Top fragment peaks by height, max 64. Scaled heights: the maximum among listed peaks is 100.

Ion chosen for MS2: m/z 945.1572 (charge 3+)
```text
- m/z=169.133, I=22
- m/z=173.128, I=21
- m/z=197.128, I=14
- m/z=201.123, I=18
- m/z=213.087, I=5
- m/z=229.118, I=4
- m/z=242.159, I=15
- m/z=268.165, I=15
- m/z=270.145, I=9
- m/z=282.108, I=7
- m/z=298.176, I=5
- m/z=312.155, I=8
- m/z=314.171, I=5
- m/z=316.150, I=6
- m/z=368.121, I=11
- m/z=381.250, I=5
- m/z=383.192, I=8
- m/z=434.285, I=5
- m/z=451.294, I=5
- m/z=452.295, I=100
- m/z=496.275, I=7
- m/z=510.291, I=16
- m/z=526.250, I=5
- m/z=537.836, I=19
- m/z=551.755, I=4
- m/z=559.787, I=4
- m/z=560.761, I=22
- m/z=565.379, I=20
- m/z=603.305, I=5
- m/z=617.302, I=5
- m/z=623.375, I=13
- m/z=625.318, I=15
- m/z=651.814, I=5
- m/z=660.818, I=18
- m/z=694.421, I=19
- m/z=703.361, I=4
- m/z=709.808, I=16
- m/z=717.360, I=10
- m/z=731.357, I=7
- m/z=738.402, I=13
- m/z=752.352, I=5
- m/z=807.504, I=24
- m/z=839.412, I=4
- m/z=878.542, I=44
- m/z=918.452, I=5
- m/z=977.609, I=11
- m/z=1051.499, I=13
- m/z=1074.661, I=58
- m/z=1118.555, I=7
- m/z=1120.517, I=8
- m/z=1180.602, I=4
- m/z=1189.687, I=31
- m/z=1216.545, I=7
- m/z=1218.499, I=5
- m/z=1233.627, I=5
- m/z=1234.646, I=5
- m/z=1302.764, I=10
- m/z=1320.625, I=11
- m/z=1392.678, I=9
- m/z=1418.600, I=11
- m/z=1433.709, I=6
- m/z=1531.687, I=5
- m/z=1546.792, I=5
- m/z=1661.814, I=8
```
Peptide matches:
#1 SLS[Phospho]PDEER[Label:13C(6)15N(4)]LVSDIIDPVALEIPLSK[Label:13C(6)15N(2)] (fairly high, 95%)
Molecular formula: C109[13C]12H204N23[15N]6O45P | Calculated mass: 2832.4528 Da | Mass error: -1.1 ppm | Taxon: Homo sapiens | Neutral mass: 2832.450 Da | Order taken from the database: S1-L2, P4-V10, S11-D12, P22-L23, S24-K25
Peak assignments: internal PV-28 169.133; a2 173.128; internal PV 197.128; b2 201.123; internal PD 213.087; internal DI 229.118; y2 242.159; internal PVA 268.165; b3-98 270.145; internal PLS 298.176; internal DPV 312.155; internal ALE 314.171; internal SDI 316.150; b3 368.121; internal PVAL 381.250; internal DPVA 383.192; y4-18 434.285; y4 452.295; internal PVALE 510.291; y10(2+) 537.836; b10-98(2+) 559.787; y5 565.379; b11-98(2+) 603.305; internal PVALEI 623.375; b12-98(2+) 660.818; y6 694.421; b12(2+) 709.808; b13-98(2+) 717.360; y7 807.504; y8 878.542; y9 977.609; y10 1074.661; y11 1189.687; b10 1216.545; y12 1302.764; b12-98 1320.625; b12 1418.600; b13-98 1433.709; b13 1531.687; b14-98 1546.792; b15-98 1661.814

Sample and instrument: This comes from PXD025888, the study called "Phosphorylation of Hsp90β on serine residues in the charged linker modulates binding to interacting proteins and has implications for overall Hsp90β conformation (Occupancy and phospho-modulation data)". The biological material was derived from Homo sapiens. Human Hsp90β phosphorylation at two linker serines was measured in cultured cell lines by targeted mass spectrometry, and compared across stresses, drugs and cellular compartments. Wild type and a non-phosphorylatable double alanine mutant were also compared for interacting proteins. What were the spectra measured on? Orbitrap Fusion.